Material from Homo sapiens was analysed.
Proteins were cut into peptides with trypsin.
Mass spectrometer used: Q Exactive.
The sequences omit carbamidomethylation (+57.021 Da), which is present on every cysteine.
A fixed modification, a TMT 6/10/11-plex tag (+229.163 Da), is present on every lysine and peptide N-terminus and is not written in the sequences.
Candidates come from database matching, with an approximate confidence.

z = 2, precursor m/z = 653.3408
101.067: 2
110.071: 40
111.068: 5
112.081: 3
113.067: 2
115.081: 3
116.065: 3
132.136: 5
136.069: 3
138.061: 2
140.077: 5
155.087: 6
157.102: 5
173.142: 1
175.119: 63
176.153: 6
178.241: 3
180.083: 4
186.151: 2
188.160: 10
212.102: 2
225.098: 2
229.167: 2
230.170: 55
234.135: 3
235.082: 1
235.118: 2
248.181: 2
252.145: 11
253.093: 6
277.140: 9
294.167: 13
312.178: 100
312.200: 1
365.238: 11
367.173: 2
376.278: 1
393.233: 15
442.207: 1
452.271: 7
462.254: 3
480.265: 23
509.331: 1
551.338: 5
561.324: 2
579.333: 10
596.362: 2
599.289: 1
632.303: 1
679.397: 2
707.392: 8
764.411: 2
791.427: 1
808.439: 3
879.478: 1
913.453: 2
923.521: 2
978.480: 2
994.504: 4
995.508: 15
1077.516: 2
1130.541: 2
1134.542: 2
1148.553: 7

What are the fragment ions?
m/z 175.119: y1 +R
m/z 312.178: y2 +H
m/z 599.289: y5 +TAD
m/z 913.453: y8 +SVQ
m/z 393.233: b1 +Y
m/z 480.265: b2 +S
m/z 579.333: b3 +V
m/z 707.392: b4 +Q
m/z 808.439: b5 +T
m/z 879.478: b6 +A
m/z 994.504: b7 +D
m/z 294.167: y2-H2O
m/z 462.254: b2-H2O
m/z 561.324: b3-H2O
m/z 365.238: a1
m/z 452.271: a2
m/z 551.338: a3
m/z 679.397: a4
m/z 225.098: int(DH-CO)
m/z 253.093: int(DH)
m/z 110.071: immonium H
m/z 230.170: tag ion

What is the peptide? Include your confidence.
YSVQTADHR
Estimated confidence: secure, 99%

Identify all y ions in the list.
y1, y2, y5 and y8.